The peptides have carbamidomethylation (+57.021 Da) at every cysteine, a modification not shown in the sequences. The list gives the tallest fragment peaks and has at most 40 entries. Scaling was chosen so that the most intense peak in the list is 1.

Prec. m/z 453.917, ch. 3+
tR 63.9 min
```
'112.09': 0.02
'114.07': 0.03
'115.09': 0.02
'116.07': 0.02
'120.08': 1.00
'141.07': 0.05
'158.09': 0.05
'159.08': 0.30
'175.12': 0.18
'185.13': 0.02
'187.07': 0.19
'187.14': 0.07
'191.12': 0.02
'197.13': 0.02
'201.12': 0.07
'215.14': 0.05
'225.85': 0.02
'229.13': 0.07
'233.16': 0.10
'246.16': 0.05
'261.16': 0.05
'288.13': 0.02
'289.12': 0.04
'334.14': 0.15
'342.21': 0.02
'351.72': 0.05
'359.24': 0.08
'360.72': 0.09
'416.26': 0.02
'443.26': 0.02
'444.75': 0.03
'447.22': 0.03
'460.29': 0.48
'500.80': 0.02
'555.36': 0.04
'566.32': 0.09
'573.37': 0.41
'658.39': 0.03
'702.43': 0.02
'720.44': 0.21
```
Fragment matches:
y1 +R	175.12
y8 2+	500.80
y9 2+ +M	566.32
y1-NH3	158.09
a2	201.12
immonium R-NH3	112.09
Peptide call: DLMLRDTLNIR
Estimated confidence: 90%
PTMs: none | Chemical formula: C57H102N18O18S | Cleavages seen: 3 of 10 | Organism: Homo sapiens | Stretches of unproven order: D1-L2, L4-I10

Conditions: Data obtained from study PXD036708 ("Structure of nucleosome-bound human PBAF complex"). Source organism: Homo sapiens. Experimental condition: strain: Expi293F; material: purified recombinant PBAF complex bound to acetylated nucleosome; treatment: DSS cross-linking with ADP-BeF3. For digestion, trypsin was used. Spectra were acquired by HCD fragmentation; the instrument was Q Exactive.